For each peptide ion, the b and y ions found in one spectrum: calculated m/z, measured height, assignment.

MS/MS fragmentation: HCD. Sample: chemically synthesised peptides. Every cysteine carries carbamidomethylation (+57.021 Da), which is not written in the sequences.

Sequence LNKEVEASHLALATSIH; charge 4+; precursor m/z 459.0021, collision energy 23
Peak: 156.077, Intensity: 355 y1
Peak: 178.600, Intensity: 9 y3++
Peak: 228.134, Intensity: 69 b2
Peak: 229.124, Intensity: 95 y4++
Peak: 243.140, Intensity: 42 b4++
Peak: 264.642, Intensity: 60 y5++
Peak: 269.161, Intensity: 50 y2
Peak: 292.674, Intensity: 41 b5++
Peak: 321.184, Intensity: 28 y6++
Peak: 336.842, Intensity: 24 b9+++
Peak: 356.193, Intensity: 179 y3
Peak: 357.195, Intensity: 101 b6++
Peak: 374.536, Intensity: 103 b10+++
Peak: 392.714, Intensity: 11 b7++
Peak: 398.216, Intensity: 226 b11+++
Peak: 413.245, Intensity: 13 y8++
Peak: 435.910, Intensity: 27 b12+++
Peak: 450.245, Intensity: 133 y13+++
Peak: 457.241, Intensity: 490 y4
Peak: 459.589, Intensity: 48 b13+++
Peak: 481.775, Intensity: 37 y9++
Peak: 485.272, Intensity: 66 b4
Peak: 493.260, Intensity: 9 y14+++
Peak: 493.272, Intensity: 9 b14+++
Peak: 504.759, Intensity: 286 b9++
Peak: 525.291, Intensity: 47 y10++
Peak: 528.278, Intensity: 314 y5
Peak: 535.958, Intensity: 187 y15+++
Peak: 560.809, Intensity: 211 y11++
Peak: 561.301, Intensity: 296 b10++
Peak: 573.972, Intensity: 1000 y16+++
Peak: 584.340, Intensity: 57 b5
Peak: 596.820, Intensity: 687 b11++
Peak: 625.330, Intensity: 217 y12++
Peak: 641.362, Intensity: 181 y6
Peak: 653.362, Intensity: 389 b12++
Peak: 674.865, Intensity: 57 y13++
Peak: 688.880, Intensity: 126 b13++
Peak: 712.399, Intensity: 125 y7
Peak: 713.383, Intensity: 61 b6
Peak: 739.386, Intensity: 71 y14++
Peak: 782.920, Intensity: 13 b15++
Peak: 825.483, Intensity: 28 y8
Peak: 871.452, Intensity: 16 b8

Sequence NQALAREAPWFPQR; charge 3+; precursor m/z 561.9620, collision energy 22
Peak: 175.119, Intensity: 10 y1
Peak: 200.619, Intensity: 28 y3++
Peak: 243.109, Intensity: 268 b2
Peak: 274.153, Intensity: 17 y4++
Peak: 314.146, Intensity: 87 b3
Peak: 327.688, Intensity: 4 b6++
Peak: 392.209, Intensity: 41 b7++
Peak: 400.230, Intensity: 191 y3
Peak: 415.719, Intensity: 265 y6++
Peak: 427.230, Intensity: 21 b4
Peak: 427.728, Intensity: 117 b8++
Peak: 451.238, Intensity: 14 y7++
Peak: 476.254, Intensity: 38 b9++
Peak: 547.299, Intensity: 102 y4
Peak: 569.294, Intensity: 31 b10++
Peak: 593.809, Intensity: 27 y9++
Peak: 629.328, Intensity: 170 y10++
Peak: 642.828, Intensity: 25 b11++
Peak: 685.870, Intensity: 292 y11++
Peak: 721.389, Intensity: 1000 y12++
Peak: 733.378, Intensity: 66 y5
Peak: 783.411, Intensity: 15 b7
Peak: 785.418, Intensity: 26 y13++
Peak: 830.431, Intensity: 194 y6
Peak: 854.448, Intensity: 119 b8
Peak: 901.468, Intensity: 4 y7
Peak: 1137.580, Intensity: 13 b10

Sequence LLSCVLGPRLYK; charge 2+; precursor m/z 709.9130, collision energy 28
Peak: 147.113, Intensity: 146 y1
Peak: 227.175, Intensity: 294 b2
Peak: 310.176, Intensity: 65 y2
Peak: 314.207, Intensity: 61 b3
Peak: 553.313, Intensity: 84 y9++
Peak: 573.307, Intensity: 86 b5
Peak: 596.829, Intensity: 1000 y10++
Peak: 653.371, Intensity: 333 y11++
Peak: 676.414, Intensity: 283 y5
Peak: 733.436, Intensity: 828 y6
Peak: 846.520, Intensity: 736 y7
Peak: 945.588, Intensity: 193 y8
Peak: 1105.619, Intensity: 145 y9
Peak: 1192.651, Intensity: 624 y10
Peak: 1272.713, Intensity: 141 b11

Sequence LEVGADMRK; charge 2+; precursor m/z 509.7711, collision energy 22
Peak: 147.113, Intensity: 91 y1
Peak: 243.134, Intensity: 873 b2
Peak: 339.174, Intensity: 26 y6++
Peak: 342.202, Intensity: 149 b3
Peak: 388.708, Intensity: 1000 y7++
Peak: 399.224, Intensity: 27 b4
Peak: 434.254, Intensity: 151 y3
Peak: 436.718, Intensity: 15 b8++
Peak: 453.229, Intensity: 251 y8++
Peak: 470.261, Intensity: 27 b5
Peak: 549.281, Intensity: 89 y4
Peak: 585.288, Intensity: 76 b6
Peak: 620.318, Intensity: 77 y5
Peak: 677.340, Intensity: 585 y6
Peak: 776.408, Intensity: 762 y7
Peak: 872.429, Intensity: 40 b8
Peak: 905.451, Intensity: 61 y8